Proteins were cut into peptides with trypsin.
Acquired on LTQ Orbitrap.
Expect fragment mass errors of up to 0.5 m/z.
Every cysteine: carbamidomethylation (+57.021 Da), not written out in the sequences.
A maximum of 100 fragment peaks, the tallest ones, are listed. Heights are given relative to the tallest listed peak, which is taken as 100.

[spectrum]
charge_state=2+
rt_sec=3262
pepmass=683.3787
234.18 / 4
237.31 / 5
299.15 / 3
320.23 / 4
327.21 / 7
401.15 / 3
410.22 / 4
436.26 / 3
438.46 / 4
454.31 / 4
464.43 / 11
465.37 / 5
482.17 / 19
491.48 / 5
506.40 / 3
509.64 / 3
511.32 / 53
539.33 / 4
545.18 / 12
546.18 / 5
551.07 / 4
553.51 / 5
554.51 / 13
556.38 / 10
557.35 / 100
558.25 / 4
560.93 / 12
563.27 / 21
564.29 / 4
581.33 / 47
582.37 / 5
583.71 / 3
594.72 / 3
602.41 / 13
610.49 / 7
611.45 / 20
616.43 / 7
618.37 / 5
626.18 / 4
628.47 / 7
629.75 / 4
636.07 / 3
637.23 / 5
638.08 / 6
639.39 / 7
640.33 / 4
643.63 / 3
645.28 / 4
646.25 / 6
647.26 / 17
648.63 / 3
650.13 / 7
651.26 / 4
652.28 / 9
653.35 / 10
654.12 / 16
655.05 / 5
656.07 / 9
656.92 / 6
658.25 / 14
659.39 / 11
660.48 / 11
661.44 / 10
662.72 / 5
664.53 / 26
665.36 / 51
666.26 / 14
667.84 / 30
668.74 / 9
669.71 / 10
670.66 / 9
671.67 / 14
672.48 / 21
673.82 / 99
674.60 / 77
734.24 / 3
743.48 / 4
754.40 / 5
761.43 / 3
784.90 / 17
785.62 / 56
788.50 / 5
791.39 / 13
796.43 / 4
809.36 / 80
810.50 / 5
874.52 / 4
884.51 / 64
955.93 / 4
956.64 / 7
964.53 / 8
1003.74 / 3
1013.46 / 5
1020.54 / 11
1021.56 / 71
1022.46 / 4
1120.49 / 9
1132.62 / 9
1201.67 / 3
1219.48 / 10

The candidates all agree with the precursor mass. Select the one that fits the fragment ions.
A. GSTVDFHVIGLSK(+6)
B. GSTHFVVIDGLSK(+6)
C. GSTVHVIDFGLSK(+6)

Option C.

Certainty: almost certain, 99%
Matched peaks:
ion	m/z
y4	410.22
y5	557.35
y6	672.48
y7	785.62
y8	884.51
y9	1021.56
y9++	511.32
y10++	560.93
y11++	611.45
b5	482.17
b6	581.33
b8	809.36
b10	1013.46
y5-H2O	539.33
y11-H2O++	602.41
b4-H2O	327.21
b6-H2O	563.27
b8-H2O	791.39
a5	454.31
y5 13C	558.25
b6-H2O 13C	564.29
b6 13C	582.37
b8 13C	810.50
y9 13C	1022.46